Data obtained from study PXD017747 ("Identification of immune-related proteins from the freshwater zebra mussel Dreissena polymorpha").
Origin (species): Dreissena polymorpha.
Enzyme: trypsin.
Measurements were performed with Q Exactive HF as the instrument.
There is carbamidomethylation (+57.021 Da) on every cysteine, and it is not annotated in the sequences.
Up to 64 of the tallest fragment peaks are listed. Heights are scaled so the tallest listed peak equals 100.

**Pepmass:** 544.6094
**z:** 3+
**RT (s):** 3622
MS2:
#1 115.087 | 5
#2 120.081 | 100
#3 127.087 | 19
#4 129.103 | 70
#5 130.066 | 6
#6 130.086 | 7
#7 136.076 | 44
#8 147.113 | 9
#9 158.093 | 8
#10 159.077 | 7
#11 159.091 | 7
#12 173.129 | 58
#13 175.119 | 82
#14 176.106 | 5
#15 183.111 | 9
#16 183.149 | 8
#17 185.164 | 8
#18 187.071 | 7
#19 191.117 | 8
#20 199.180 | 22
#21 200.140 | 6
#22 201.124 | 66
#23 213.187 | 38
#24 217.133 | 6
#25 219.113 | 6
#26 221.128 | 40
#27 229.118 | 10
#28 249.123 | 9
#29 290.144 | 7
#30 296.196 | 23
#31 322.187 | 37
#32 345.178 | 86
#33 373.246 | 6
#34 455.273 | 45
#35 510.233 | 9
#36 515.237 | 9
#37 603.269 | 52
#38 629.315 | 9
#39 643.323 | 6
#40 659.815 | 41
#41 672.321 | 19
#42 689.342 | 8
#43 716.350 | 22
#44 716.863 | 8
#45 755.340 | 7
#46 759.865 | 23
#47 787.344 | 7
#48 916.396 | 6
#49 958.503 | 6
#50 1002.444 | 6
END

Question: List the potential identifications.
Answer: LSLLDASQDGWRDR
How sure: 99%

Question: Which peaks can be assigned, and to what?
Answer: y1-17 158.093, int AS 159.077, immonium W 159.091, a2 173.129, y1 175.119, b2-18 183.111, int DA 187.071, b2 201.124, int LD 229.118, y2 290.144, b3-18 296.196, y5^2 345.178, y8^2 510.233, int DGWR 515.237, y10^2 603.269, y11^2 659.815, y5-17 672.321, y5 689.342, y12^2 716.350, y13^2 759.865, y6-17 787.344, y8-17 1002.444

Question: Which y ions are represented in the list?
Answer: y1, y2, y5, y8, y10, y11, y12 and y13.

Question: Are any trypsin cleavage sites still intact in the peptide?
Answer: The enzyme failed to cut after R12, giving a count of 1.

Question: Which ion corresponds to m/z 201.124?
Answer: The ion b2 accounts for m/z 201.124: the first 2 residues (LS), charge 1+.

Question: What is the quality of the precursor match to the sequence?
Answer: A theoretical m/z of 544.6094 puts the error at 0.0 ppm.